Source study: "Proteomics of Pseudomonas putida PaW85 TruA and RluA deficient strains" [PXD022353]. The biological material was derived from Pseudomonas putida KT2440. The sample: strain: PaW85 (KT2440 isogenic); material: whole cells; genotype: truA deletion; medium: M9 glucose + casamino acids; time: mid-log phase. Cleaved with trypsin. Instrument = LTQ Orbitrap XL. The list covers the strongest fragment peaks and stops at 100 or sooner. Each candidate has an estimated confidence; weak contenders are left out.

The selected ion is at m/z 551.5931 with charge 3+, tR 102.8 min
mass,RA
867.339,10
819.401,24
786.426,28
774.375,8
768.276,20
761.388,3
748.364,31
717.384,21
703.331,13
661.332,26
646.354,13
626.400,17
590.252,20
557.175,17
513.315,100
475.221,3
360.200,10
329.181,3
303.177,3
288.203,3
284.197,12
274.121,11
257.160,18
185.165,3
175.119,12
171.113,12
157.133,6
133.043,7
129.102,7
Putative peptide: SGHC(cam)DPNVC(cam)LPLGAR (firm)
Chemical formula: C67H109N23O22S2
Monoisotopic mass: 1651.7559 Da
Intensity explained: 57%
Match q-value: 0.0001
Neutral mass: 1651.757 Da
Order taken from the database: S1-D5, P6-N7, P11-L12, G13-A14
Ions assigned:
ion	m/z
imm. C(cam)	133.043
int LG	171.113
y1	175.119
y5^2	257.160
int C(cam)L	274.121
y3	303.177
y5	513.315
b5	557.175
y6	626.400
b7	768.276
y14-H2O^2	774.375
y7	786.426
b8	867.339